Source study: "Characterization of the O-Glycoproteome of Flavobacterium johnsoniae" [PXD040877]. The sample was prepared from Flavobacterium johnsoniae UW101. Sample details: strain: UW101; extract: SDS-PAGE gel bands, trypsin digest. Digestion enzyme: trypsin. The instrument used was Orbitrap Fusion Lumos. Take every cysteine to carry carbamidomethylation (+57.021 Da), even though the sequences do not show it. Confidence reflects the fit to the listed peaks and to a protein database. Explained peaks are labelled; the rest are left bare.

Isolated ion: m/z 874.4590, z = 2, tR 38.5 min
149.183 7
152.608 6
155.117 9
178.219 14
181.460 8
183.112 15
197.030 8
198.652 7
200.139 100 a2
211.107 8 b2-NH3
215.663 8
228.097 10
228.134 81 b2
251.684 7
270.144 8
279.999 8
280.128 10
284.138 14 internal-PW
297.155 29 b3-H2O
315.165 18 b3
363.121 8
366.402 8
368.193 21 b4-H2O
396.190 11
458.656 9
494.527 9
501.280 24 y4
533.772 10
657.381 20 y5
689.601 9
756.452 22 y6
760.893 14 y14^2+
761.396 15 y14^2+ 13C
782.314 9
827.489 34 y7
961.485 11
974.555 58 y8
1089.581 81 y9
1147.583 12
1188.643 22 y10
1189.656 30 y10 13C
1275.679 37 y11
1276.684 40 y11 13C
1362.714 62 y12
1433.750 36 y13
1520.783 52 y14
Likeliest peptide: NLSASSVDFAVRPWAK (0.99)
Calculated mass: 1746.9053 Da
Precursor error: -1.1 ppm
Explained intensity: 78%
Backbone bonds with an ion: 11 of 15
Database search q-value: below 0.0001
Protein: MscS Mechanosensitive ion channel (Fjoh_1674, A5FJB5)
Location: 222-237
Species: Flavobacterium johnsoniae
Precursor neutral mass: 1746.903 Da